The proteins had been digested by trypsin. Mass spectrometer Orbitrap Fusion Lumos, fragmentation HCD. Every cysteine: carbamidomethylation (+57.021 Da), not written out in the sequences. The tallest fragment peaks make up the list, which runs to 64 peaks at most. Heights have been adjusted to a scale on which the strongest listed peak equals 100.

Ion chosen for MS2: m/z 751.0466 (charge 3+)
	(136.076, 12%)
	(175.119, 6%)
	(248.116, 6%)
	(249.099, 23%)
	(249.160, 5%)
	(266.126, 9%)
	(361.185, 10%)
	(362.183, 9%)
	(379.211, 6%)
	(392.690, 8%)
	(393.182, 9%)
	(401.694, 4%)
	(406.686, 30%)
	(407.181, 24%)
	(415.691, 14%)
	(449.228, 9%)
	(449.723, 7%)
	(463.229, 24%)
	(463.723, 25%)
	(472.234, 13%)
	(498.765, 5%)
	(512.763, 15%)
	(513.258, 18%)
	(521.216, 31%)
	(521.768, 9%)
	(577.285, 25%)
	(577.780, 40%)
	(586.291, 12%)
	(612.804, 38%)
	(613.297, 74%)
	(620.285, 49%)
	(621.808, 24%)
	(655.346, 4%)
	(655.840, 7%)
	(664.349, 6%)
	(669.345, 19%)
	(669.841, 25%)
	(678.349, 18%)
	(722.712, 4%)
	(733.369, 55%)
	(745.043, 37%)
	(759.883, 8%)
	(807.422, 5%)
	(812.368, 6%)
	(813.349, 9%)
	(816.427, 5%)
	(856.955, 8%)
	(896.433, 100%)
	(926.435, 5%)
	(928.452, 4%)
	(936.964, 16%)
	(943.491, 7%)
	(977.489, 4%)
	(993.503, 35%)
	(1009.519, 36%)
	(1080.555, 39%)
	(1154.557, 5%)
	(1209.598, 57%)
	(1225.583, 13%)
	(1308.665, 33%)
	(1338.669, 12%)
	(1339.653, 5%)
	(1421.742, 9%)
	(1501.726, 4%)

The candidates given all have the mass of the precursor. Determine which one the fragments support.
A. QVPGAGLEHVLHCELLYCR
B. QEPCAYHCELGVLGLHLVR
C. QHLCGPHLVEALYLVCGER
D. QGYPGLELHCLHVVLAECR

Option C, QHLCGPHLVEALYLVCGER.

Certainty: very strong, 99%
Interpreted peaks:
* 175.12 = y1
* 361.19 = y3
* 521.22 = y4
* 620.29 = y5
* 733.37 = y6
* 896.43 = y7
* 1009.52 = y8
* 1080.56 = y9
* 1209.60 = y10
* 1308.67 = y11
* 1421.74 = y12
* 936.96 = y16++
* 993.50 = y17++
* 266.13 = b2
* 379.21 = b3
* 415.69 = b7++
* 472.23 = b8++
* 521.77 = b9++
* 586.29 = b10++
* 621.81 = b11++
* 678.35 = b12++
* 759.88 = b13++
* 816.43 = b14++
* 928.45 = y16-NH3++
* 248.12 = b2-H2O
* 249.10 = b2-NH3
* 362.18 = b3-NH3
* 812.37 = b7-H2O
* 813.35 = b7-NH3
* 406.69 = b7-H2O++
* 407.18 = b7-NH3++
* 926.44 = b8-NH3
* 463.23 = b8-H2O++
* 463.72 = b8-NH3++
* 512.76 = b9-H2O++
* 513.26 = b9-NH3++
* 577.29 = b10-H2O++
* 577.78 = b10-NH3++
* 1225.58 = b11-NH3
* 612.80 = b11-H2O++
* 613.30 = b11-NH3++
* 1338.67 = b12-NH3
* 669.35 = b12-H2O++
* 669.84 = b12-NH3++
* 1501.73 = b13-NH3
* 807.42 = b14-H2O++
* 745.04 = precursor-H2O+++
* 136.08 = imm. Y